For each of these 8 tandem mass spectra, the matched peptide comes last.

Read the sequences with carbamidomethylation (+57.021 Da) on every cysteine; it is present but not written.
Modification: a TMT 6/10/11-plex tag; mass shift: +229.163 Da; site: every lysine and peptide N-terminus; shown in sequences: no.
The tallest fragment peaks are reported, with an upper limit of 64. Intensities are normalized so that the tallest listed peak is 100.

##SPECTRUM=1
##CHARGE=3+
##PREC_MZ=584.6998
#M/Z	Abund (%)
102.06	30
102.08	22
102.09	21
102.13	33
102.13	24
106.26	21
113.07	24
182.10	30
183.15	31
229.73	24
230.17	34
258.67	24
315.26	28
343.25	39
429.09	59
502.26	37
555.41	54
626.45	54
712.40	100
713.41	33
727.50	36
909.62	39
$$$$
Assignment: VLLATLSIPITPER
Chance of being right: 0.90
Lower-ranked matches: n/a
PTMs: only the fixed ones | Mass error: +0.9 ppm | Backbone bonds with an ion: 5 of 13 | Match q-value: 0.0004 | Protein: Eukaryotic translation initiation factor 3 subunit A (Eif3a, Q1JU68) | Organism: Rattus norvegicus | Observed mass: 1751.078 Da | Residues the ladder does not order: V1-L3, L6-I8, P9-I10, T11-R14
Explained peaks:
whole tag 230.17
y(4) 502.26
b(3) 555.41
b(4) 626.45
y(6) 712.40
b(5) 727.50
b(7)-H2O 909.62

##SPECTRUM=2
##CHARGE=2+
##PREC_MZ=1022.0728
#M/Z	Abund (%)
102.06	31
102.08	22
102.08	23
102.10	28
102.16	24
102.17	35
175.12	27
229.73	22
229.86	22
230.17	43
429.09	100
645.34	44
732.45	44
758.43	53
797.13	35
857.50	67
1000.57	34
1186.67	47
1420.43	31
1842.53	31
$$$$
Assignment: ASQELVPIEDFITPVR
Chance of being right: 0.90
Lower-ranked matches: n/a
PTMs: only the fixed ones | Mass error: +2.9 ppm | Backbone bonds with an ion: 5 of 15 | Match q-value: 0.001 | Protein: Large ribosomal subunit protein mL40 (Mrpl40, P83565) | Organism: Rattus norvegicus | Observed mass: 2042.131 Da | Residues the ladder does not order: A1-E4, P7-D10, F11-V15
Explained peaks:
y(1) 175.12
b(4) 645.34
y(6) 732.45
b(5) 758.43
b(6) 857.50
y(10) 1186.67

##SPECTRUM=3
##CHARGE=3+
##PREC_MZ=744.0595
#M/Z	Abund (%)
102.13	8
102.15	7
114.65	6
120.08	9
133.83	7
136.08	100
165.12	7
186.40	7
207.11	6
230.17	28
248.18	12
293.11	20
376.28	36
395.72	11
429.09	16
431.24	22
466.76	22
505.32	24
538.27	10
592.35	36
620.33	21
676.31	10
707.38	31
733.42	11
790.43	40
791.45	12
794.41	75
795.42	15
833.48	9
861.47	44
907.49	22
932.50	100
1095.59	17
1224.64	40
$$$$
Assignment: FQDLGAAYEVLSDSEK
Chance of being right: 0.99
Lower-ranked matches: n/a
PTMs: only the fixed ones | Mass error: -0.2 ppm | Backbone bonds with an ion: 10 of 15 | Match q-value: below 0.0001 | Protein: DnaJ homolog subfamily B member 11 (Dnajb11, Q6TUG0) | Organism: Rattus norvegicus | Observed mass: 2229.157 Da | Residues the ladder does not order: F1-D3, L4-G5, Y8-V10
Explained peaks:
immonium F 120.08
immonium Y 136.08
whole tag 230.17
internal-YE 293.11
y(1) 376.28
y(2) 505.32
y(3) 592.35
b(3) 620.33
y(4) 707.38
b(5) 790.43
y(5) 794.41
b(6) 861.47
y(6) 907.49
b(7) 932.50

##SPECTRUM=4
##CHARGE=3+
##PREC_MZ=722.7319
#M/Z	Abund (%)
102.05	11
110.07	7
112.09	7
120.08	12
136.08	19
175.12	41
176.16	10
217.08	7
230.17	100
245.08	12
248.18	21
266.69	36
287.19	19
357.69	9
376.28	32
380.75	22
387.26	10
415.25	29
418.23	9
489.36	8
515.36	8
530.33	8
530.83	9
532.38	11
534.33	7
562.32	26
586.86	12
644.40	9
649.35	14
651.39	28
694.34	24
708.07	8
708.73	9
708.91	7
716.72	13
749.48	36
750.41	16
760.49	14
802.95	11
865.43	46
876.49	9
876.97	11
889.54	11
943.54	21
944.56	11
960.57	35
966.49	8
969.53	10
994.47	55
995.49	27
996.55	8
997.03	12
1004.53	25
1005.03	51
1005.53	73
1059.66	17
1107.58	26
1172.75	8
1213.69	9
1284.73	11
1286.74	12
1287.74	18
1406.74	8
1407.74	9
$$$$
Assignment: GQFSTDELVAEVEKR
Chance of being right: 0.99
Lower-ranked matches: n/a
PTMs: only the fixed ones | Mass error: +0.2 ppm | Backbone bonds with an ion: 11 of 14 | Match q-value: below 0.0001 | Protein: Clathrin heavy chain 1 (Cltc, P11442) | Organism: Rattus norvegicus | Observed mass: 2165.174 Da | Residues the ladder does not order: T5-D6, A10-E11, V12-E13
Explained peaks:
immonium E 102.05
immonium R-NH3 112.09
immonium F 120.08
y(1) 175.12
internal-TD 217.08
whole tag 230.17
internal-DE 245.08
y(2)++ 266.69
b(1) 287.19
y(4)++ 380.75
a(2) 387.26
b(2) 415.25
y(2)-NH3 515.36
y(7)++ 530.33
y(7)++ isotope 530.83
y(2) 532.38
a(3) 534.33
b(3) 562.32
y(8)++ 586.86
y(3)-NH3 644.40
b(4) 649.35
y(9)++ 651.39
precursor-H2O+++ 716.72
y(4) 760.49
y(12)++ 802.95
b(6) 865.43
y(6)-NH3 943.54
y(6) 960.57
b(7) 994.47
b(14)++ 996.55
y(9)-NH3 1284.73

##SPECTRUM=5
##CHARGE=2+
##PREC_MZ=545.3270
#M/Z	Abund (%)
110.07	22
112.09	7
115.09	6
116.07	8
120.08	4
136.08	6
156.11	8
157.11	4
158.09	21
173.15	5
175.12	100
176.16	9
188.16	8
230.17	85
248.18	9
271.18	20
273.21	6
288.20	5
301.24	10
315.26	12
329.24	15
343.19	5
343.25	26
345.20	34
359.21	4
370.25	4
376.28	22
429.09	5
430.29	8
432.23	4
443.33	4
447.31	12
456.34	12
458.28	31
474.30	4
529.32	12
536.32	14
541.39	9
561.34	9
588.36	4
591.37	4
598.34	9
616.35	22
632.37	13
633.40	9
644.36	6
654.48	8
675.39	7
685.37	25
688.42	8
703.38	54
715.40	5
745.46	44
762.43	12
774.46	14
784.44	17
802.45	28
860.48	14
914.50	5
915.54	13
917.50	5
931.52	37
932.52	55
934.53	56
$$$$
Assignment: DLASSVLR
Chance of being right: 0.99
Lower-ranked matches: n/a
PTMs: only the fixed ones | Mass error: +0.2 ppm | Backbone bonds with an ion: 7 of 7 | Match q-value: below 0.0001 | Protein: Aromatic-L-amino-acid decarboxylase (Ddc, P14173) | Organism: Rattus norvegicus | Observed mass: 1088.639 Da | Residues the ladder does not order: none
Explained peaks:
immonium R-NH3 112.09
y(1)-H2O 157.11
y(1)-NH3 158.09
y(1) 175.12
whole tag 230.17
y(2)-NH3 271.18
y(2) 288.20
b(1) 345.20
y(3)-NH3 370.25
a(2) 430.29
b(2) 458.28
y(4) 474.30
b(3) 529.32
precursor-H2O++ 536.32
y(5) 561.34
a(4) 588.36
b(4)-H2O 598.34
b(4) 616.35
y(6) 632.37
a(5) 675.39
b(5)-H2O 685.37
b(5) 703.38
y(7) 745.46
a(6) 774.46
b(6)-H2O 784.44
b(6) 802.45
b(7) 915.54

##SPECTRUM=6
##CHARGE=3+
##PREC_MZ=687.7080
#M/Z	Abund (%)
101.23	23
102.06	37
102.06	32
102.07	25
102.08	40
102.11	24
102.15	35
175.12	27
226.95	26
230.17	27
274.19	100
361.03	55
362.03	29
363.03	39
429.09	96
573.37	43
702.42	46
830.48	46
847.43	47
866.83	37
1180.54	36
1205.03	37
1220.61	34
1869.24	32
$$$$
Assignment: VLMEQLTAVSEELDVR
Chance of being right: 0.90
Lower-ranked matches: n/a
PTMs: only the fixed ones | Mass error: -0.2 ppm | Backbone bonds with an ion: 6 of 15 | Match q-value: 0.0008 | Protein: Unconventional myosin-Va (Myo5a, Q9QYF3) | Organism: Rattus norvegicus | Observed mass: 2060.102 Da | Residues the ladder does not order: V1-M3, L6-V9, S10-D14
Explained peaks:
immonium E 102.06
y(1) 175.12
whole tag 230.17
y(2) 274.19
b(3) 573.37
b(4) 702.42
b(5) 830.48
y(7) 847.43

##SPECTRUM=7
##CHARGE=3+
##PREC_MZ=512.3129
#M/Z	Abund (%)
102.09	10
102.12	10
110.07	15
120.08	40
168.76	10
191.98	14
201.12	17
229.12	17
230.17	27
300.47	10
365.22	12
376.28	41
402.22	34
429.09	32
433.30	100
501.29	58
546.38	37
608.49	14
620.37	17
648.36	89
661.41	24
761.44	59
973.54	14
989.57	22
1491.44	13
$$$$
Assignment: GDVFLLDLGK
Chance of being right: 0.99
Lower-ranked matches: n/a
PTMs: only the fixed ones | Mass error: -0.2 ppm | Backbone bonds with an ion: 8 of 9 | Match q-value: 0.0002 | Protein: Villin-1 (Vil1, A6JVU7) | Organism: Rattus norvegicus | Observed mass: 1533.917 Da | Residues the ladder does not order: G1-D2
Explained peaks:
immonium F 120.08
internal-LD-CO 201.12
internal-LD 229.12
whole tag 230.17
y(1) 376.28
b(2) 402.22
y(2) 433.30
b(3) 501.29
y(3) 546.38
a(4) 620.37
b(4) 648.36
y(4) 661.41
b(5) 761.44

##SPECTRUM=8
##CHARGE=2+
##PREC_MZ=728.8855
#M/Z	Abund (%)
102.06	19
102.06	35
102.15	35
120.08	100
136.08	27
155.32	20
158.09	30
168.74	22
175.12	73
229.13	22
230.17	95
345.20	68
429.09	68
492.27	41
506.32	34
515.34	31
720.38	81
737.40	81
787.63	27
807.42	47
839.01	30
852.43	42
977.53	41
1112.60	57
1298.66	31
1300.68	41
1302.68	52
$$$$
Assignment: DFLDSLGFSAR
Chance of being right: 0.99
Lower-ranked matches: n/a
PTMs: only the fixed ones | Mass error: +0.2 ppm | Backbone bonds with an ion: 7 of 10 | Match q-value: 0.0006 | Protein: Thymidylate synthase (Tyms, P45352) | Organism: Rattus norvegicus | Observed mass: 1455.756 Da | Residues the ladder does not order: L6-G7, F8-A10
Explained peaks:
immonium F 120.08
y(1)-NH3 158.09
y(1) 175.12
y(2)-NH3 229.13
whole tag 230.17
b(1) 345.20
b(2) 492.27
b(4) 720.38
y(7) 737.40
b(5) 807.42
y(8) 852.43
b(7) 977.53
y(10) 1112.60

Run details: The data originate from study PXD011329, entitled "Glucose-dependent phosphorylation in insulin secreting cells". organism=Rattus norvegicus. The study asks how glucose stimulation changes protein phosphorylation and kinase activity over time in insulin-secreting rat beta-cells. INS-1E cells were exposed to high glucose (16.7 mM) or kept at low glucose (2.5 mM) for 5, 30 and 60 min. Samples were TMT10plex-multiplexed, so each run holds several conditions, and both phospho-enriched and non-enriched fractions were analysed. Digested with trypsin. The instrument used was LTQ Orbitrap Elite.